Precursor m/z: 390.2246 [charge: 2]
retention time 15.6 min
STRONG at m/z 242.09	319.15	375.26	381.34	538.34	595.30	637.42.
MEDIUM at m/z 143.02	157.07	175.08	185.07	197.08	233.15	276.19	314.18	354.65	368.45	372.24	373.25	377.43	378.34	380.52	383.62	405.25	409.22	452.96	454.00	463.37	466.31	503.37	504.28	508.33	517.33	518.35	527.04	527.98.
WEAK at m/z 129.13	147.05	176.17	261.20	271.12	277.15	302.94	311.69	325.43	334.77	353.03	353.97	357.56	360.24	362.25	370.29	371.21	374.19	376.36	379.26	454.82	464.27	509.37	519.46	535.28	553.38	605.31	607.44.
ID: AAVYVTR [firm, 99%]
PTMs: none; Precursor mass error: +1.2 ppm; Matched intensity: 50%; Backbone bonds with an ion: 5 of 6; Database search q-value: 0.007; Precursor neutral mass: 778.435 Da
Labelled peaks: b2 = 143.02, y1-18 = 157.07, y1 = 175.08, b3 = 242.09, y2 = 276.19, y5^2 = 319.15, y3 = 375.26, y3 13C = 376.36, precursor-18^2 = 381.34, b4 = 405.25, b5 = 504.28, y4 = 538.34, b6 = 605.31, y5 = 637.42

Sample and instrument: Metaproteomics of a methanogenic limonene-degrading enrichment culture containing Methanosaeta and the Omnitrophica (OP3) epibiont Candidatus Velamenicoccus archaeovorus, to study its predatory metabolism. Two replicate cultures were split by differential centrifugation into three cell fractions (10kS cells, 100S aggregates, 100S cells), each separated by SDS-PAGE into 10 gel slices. Sample details: run type: fraction series; organism: Methanosaeta and Candidatus Velamenicoccus archaeovorus (enrichment culture); material: cells; medium: methanogenic medium with limonene as carbon source; fraction: gel slice 10. Digest: trypsin. Mass spectrometer: LTQ Orbitrap Velos. Fragmentation method: CID. Fragment m/z values are accurate only to about 0.5.